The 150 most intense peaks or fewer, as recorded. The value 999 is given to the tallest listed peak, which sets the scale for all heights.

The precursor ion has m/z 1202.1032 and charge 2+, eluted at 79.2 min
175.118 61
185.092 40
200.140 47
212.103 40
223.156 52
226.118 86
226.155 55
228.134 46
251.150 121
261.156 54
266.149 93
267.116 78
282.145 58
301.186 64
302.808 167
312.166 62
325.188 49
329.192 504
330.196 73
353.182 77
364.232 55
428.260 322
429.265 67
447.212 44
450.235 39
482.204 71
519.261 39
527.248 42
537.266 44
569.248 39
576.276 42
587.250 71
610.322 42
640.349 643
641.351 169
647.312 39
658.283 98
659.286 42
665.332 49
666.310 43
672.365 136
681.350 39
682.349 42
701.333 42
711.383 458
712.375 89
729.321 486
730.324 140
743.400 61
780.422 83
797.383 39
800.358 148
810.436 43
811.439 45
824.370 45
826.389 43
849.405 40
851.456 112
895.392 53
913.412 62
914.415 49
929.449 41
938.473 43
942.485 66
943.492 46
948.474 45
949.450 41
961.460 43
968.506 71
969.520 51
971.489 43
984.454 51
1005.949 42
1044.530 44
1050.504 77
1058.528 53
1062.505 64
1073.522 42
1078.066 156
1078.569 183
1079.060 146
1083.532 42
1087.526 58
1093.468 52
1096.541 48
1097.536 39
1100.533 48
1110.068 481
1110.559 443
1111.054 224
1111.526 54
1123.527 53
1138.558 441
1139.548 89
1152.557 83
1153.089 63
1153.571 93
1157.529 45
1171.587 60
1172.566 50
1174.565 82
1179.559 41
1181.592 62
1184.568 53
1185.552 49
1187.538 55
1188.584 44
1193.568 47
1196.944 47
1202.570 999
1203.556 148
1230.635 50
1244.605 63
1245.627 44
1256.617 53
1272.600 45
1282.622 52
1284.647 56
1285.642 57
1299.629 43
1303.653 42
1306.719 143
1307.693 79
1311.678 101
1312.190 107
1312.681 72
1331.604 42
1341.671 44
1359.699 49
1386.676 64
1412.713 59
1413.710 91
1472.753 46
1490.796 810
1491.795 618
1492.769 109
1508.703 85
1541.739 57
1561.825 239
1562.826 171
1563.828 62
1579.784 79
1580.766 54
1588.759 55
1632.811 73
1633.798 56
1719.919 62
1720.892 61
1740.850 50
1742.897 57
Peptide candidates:
* [+42.0106]-AAPPASM[+15.9949]SAAPSPLQSAVAPDVPGR (0.99)
Modifications: acetylation on the N-terminus and oxidation on M7
Molecular formula: C103H167N29O35S
Error: +0.8 ppm
Cleavages seen: 15 of 24
Precursor neutral mass: 2402.192 Da
Residues the ladder does not order: A1-A2, P4-A5, S8-A9, P11-S12, P13-Q15, S16-A17, P20-D21, P23-G24
Peak identities: 175.118 is y1; 329.192 is y3; 428.260 is y4; 640.349 is y6; 711.383 is y7; 810.436 is y8; 968.506 is y10; 1306.719 is y13; 1490.796 is y15; 1561.825 is y16; 1719.919 is y18; 1110.068 is y23²⁺; 185.092 is b2; 282.145 is b3; 450.235 is b5; 537.266 is b6; 913.412 is b10; 312.166 is y3-NH3; 851.456 is y18-H2O²⁺; 1078.066 is y23-CH4SO²⁺; 519.261 is b6-H2O; 824.370 is b9-H2O; 849.405 is b10-CH4SO; 895.392 is b10-H2O; 1193.568 is precursor-NH3²⁺; 266.149 is APP internal; 353.182 is PPAS internal; 587.250 is PPASM[+15.9949]S internal; 610.322 is PSPLQS internal; 330.196 is y3 iso1; 429.265 is y4 iso1; 641.351 is y6 iso1; 914.415 is b10 iso1; 1078.569 is y23-CH4SO²⁺ iso1; 1491.795 is y15 iso1; 1562.826 is y16 iso1; 1563.828 is y16 iso2

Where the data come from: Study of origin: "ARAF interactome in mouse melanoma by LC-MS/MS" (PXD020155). Organism of origin: Mus musculus. The sample: strain: NRAS-mutated mouse melanoma cells; material: cultured melanoma cells; medium: HAM F-12 with 10% fetal bovine serum; extract: anti-ARAF immunoprecipitation, on-bead tryptic digest. The protease here was trypsin. Acquired on Q Exactive HF-X with HCD.